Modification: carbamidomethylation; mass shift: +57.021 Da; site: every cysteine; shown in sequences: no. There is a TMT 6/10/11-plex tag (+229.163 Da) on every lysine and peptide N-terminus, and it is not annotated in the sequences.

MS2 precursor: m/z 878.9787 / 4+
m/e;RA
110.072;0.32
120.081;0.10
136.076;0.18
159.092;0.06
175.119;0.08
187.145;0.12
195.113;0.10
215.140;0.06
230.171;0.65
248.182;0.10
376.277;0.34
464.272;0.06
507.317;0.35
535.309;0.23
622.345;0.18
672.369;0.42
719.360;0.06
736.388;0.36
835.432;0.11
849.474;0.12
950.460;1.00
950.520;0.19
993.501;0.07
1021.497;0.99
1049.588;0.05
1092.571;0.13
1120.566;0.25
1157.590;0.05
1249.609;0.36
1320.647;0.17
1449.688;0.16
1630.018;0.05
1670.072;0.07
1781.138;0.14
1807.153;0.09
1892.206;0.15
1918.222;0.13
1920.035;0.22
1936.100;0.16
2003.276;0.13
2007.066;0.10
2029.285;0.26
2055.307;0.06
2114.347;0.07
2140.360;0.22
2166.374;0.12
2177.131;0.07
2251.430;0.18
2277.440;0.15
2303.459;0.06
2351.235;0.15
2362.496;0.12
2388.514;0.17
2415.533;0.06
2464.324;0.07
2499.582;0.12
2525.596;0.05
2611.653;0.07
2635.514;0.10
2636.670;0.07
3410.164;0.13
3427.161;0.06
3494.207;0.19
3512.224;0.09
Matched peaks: 376.28 y1 | 507.32 y2 | 622.35 y3 | 736.39 y4 | 849.47 y5 | 950.52 y6 | 1049.59 y7 | 464.27 b2 | 535.31 b3 | 672.37 b4 | 835.43 b5 | 950.46 b6 | 1021.50 b7 | 1120.57 b8 | 1249.61 b9 | 1320.65 b10 | 1449.69 b11 | 1920.04 b13 | 2007.07 b14 | 2351.24 b18 | 2464.32 b19 | 719.36 y4-NH3 | 2177.13 b16-H2O | 993.50 a7 | 1092.57 a8 | 187.15 internal TL-CO | 215.14 internal TL | 110.07 imm. H | 120.08 imm. F | 136.08 imm. Y | 230.17 tag ion
Suggested sequence: FSAHYDAVEAELKSSTVGLVTLNDMK, probability 99%
Calculated monoisotopic mass: 3511.8841 Da | Precursor error: +0.5 ppm | Intensity explained: 68% | Backbone bonds with an ion: 20 of 25 | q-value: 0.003

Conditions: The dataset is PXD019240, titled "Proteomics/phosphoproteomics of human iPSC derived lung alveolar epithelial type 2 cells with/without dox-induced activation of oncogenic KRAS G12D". Sample: Homo sapiens. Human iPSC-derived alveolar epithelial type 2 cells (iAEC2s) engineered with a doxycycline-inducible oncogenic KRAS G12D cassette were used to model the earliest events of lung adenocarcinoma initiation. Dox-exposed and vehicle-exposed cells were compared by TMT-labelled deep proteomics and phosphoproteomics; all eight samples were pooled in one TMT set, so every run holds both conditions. Recorded for this sample: strain: iPSC line with NKX2-1 GFP and SFTPC tdTomato reporters; material: iPSC-derived alveolar epithelial type 2 cells; genotype: doxycycline-inducible KRAS G12D in AAVS1; extract: whole proteome; tmt mix: doxycycline vs vehicle. The sample was digested using trypsin. MS/MS acquired on Q Exactive HF-X. Fragment peaks have been charge-reduced to 1+ wherever their charge could be determined.